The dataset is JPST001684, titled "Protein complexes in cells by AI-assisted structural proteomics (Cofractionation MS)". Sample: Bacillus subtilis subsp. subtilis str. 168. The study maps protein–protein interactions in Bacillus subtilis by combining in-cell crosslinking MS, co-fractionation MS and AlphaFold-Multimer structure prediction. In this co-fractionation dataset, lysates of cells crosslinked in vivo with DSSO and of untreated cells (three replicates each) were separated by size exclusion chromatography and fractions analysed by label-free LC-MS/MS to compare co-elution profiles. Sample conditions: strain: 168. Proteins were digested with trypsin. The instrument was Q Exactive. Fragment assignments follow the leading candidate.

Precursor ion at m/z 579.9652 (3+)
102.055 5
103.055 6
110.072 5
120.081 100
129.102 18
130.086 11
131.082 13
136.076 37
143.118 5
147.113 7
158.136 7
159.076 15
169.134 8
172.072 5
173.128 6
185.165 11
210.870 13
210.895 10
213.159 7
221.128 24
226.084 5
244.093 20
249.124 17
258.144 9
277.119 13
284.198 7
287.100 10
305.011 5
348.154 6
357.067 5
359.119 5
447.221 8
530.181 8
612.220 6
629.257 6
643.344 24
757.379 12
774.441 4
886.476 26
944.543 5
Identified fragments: 147.11 = y(1); 447.22 = y(4); 643.34 = y(6); 757.38 = y(7); 159.08 = b(2); 258.14 = b(3); 129.10 = y(1)-18; 130.09 = y(1)-17; 131.08 = a(2); 172.07 = internal-NG; 221.13 = internal-FT-28; 249.12 = internal-FT; 102.06 = imm E; 120.08 = imm F; 136.08 = imm Y
Putative peptide: TGVFTGAYAINPVNGEK
Assignment confidence: 0.90
Monoisotopic mass: 1736.8733 Da; Precursor error: +0.2 ppm; Matched intensity: 60%; Bonds covered: 6 of 16; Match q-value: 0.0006; Protein match: Leucine--tRNA ligase (leuS, P36430); Residues: 301-317; Organism: Bacillus subtilis; Residues the ladder does not order: T1-G2, F4-I10, P12-V13, N14-E16